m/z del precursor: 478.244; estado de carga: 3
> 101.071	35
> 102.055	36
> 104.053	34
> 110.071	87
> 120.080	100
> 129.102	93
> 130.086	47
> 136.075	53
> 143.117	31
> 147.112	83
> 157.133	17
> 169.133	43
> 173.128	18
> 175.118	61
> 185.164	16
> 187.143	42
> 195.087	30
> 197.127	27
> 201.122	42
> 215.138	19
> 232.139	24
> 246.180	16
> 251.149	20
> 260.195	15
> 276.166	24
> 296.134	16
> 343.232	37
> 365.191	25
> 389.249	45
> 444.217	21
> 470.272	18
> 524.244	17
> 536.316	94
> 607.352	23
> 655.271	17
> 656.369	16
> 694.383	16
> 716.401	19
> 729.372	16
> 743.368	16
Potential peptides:
  GHTLDTNSAFLTR (confidence 0.99)
Modified residues: none; Monoisotopic mass: 1431.7106 Da; Share of listed intensity explained: 36%; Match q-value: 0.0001; From protein: FAD synthase (FLAD1, A0A671W929)
Annotated peaks:
Imm-H 110.071
Imm-F 120.080
y1 175.118
b2 195.087
y2 276.166
b3 296.134
y3 389.249
b5 524.244
y4 536.316
y5 607.352
y6 694.383

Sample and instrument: Organism: Sparus aurata. Sample conditions: material: skin mucus; treatment: hypoxia. The proteins were cleaved with trypsin. For these measurements the instrument was Q Exactive.